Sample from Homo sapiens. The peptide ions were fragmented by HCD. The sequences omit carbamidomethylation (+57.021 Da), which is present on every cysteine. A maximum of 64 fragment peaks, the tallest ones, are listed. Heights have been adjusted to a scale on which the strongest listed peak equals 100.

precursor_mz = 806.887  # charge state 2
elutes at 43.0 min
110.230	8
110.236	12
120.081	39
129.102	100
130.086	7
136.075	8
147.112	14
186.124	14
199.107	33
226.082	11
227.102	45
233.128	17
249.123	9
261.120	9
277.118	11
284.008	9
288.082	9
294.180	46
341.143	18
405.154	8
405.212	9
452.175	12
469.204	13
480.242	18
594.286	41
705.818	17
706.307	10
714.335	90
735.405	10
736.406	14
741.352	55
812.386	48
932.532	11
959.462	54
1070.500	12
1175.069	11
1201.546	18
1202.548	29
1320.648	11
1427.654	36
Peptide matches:
#1 GKPENQFAFNGEFK | very strong
Mods: none
Matched intensity: 79%
Bonds covered: 9 of 13
Precursor neutral mass: 1611.759 Da
Residues whose order the peaks leave open: G1-K2, P3-E4, N5-Q6, G11-E12
Annotated peaks: 120.081 = imm(F), 129.102 = y1-H2O, 130.086 = y1-NH3, 147.112 = y1, 186.124 = b2, 199.107 = internal PE-CO, 227.102 = internal PE, 249.123 = internal EF-CO, 277.118 = internal EF, 294.180 = y2, 341.143 = internal PEN, 405.212 = y3-H2O, 469.204 = internal PENQ, 480.242 = y4, 594.286 = y5, 705.818 = y12-NH3++, 714.335 = y12++, 741.352 = y6, 812.386 = y7, 959.462 = y8, 1070.500 = y9-NH3, 1201.546 = y10, 1427.654 = y12